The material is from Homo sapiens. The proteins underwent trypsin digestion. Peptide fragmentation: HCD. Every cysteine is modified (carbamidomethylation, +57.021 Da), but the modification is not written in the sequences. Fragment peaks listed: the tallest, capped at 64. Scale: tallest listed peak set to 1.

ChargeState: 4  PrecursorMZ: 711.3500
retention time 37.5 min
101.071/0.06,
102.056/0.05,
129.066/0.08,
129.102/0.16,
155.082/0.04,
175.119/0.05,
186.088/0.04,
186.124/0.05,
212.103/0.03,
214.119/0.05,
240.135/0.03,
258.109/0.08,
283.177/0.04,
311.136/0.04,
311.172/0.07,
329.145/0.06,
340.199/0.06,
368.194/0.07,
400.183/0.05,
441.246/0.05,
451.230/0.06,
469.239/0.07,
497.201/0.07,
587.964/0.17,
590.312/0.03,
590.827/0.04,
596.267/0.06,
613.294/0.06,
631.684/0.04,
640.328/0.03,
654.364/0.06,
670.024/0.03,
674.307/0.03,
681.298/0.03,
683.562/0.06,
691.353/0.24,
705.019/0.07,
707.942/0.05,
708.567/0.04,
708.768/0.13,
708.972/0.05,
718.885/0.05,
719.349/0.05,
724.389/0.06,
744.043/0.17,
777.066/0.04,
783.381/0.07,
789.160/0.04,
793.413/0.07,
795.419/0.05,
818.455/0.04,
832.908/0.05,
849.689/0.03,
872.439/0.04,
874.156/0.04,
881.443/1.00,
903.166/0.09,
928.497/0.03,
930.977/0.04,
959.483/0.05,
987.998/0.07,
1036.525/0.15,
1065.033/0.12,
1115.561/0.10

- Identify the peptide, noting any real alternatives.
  {"GAEAANVTGPGGVPVQGSKYAADRNHYR": 0.90}

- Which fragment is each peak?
  101.071 a(2), 102.056 Imm-E, 129.066 b(2), 155.082 int. GP, 175.119 y(1), 186.088 int. AN, 186.124 int. NV-CO, 212.103 int. GPG, 214.119 int. NV, 258.109 b(3), 311.136 b(4)-H2O, 311.172 int. PGGV, 329.145 b(4), 400.183 b(5), 469.239 int. PVQGS, 497.201 b(6)-NH3, 587.964 y(15)+++, 596.267 b(7)-NH3, 613.294 b(7), 691.353 y(19)+++, 719.349 y(12)++, 744.043 y(21)+++, 777.066 y(22)+++, 783.381 y(13)++, 872.439 y(15)-H2O++, 881.443 y(15)++, 930.977 y(16)++, 959.483 y(17)++, 987.998 y(18)++, 1036.525 y(19)++, 1065.033 y(20)++, 1115.561 y(21)++